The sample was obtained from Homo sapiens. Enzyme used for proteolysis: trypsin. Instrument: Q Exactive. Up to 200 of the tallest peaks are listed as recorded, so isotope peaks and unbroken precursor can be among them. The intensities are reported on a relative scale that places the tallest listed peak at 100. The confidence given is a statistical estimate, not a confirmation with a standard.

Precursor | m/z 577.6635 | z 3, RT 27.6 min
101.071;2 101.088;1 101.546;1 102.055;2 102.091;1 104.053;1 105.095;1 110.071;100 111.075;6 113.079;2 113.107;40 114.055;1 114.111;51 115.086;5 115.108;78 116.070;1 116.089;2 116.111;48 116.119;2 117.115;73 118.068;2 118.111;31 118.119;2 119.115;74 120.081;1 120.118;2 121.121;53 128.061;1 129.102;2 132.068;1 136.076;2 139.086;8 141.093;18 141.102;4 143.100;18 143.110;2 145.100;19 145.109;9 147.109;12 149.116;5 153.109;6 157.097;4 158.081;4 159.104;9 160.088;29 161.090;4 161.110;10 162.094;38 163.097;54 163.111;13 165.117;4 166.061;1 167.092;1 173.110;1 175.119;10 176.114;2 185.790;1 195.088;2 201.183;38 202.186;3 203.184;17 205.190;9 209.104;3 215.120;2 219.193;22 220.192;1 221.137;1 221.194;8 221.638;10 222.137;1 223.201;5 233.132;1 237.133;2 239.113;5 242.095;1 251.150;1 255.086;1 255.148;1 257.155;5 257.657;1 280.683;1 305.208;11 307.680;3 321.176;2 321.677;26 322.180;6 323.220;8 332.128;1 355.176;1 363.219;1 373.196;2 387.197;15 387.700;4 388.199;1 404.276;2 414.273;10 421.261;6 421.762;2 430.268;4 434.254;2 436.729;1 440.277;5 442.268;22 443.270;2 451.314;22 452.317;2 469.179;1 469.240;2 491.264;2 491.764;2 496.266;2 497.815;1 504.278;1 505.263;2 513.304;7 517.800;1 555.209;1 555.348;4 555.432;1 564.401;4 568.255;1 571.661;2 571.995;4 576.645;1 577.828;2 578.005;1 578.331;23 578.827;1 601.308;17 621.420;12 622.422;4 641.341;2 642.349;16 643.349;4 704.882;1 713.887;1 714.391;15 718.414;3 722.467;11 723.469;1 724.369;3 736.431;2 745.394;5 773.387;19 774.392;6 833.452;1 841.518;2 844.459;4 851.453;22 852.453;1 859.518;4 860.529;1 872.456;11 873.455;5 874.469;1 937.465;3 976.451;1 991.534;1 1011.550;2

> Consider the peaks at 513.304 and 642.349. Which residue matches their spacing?
The residue matching the gap of 129.045 is glutamate (E), residue mass 129.043.

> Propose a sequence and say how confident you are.
(itraq8)-HAEMVHTGLK(itraq8) - very high

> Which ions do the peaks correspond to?
102.055 immonium E; 104.053 immonium M; 110.071 immonium H; 111.075 immonium H isotope; 113.107 reporter; 114.111 reporter; 115.108 reporter; 116.111 reporter; 116.119 reporter; 117.115 reporter; 118.111 reporter; 118.119 reporter; 119.115 reporter; 120.118 reporter; 121.121 reporter; 221.638 b1²⁺; 222.137 b1²⁺ isotope; 257.155 b2²⁺; 257.657 b2²⁺ isotope; 305.208 tag ion; 321.677 b3²⁺; 322.180 b3²⁺ isotope; 332.128 int. AEM; 387.197 b4²⁺; 387.700 b4²⁺ isotope; 388.199 b4²⁺ 2nd isotope; 414.273 a1; 421.261 y5-H2O²⁺; 421.762 y5-H2O²⁺ isotope; 430.268 y5²⁺; 436.729 b5²⁺; 442.268 b1; 443.270 b1 isotope; 451.314 y1; 452.317 y1 isotope; 505.263 b6²⁺; 513.304 b2; 564.401 y2; 571.661 precursor-H2O³⁺; 571.995 precursor-NH3³⁺; 621.420 y3; 622.422 y3 isotope; 642.349 b3; 643.349 b3 isotope; 722.467 y4; 723.469 y4 isotope; 745.394 a4; 773.387 b4; 774.392 b4 isotope; 841.518 y5-H2O; 844.459 a5; 859.518 y5; 872.456 b5; 873.455 b5 isotope

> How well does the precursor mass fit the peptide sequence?
The computed m/z is 577.6659; the error is therefore -4.2 ppm.

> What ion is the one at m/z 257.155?
At m/z 257.155 the ion is b2²⁺, which denotes the first 2 residues (HA), charge 2+.

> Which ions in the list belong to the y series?
y1, y2, y3, y4 and y5.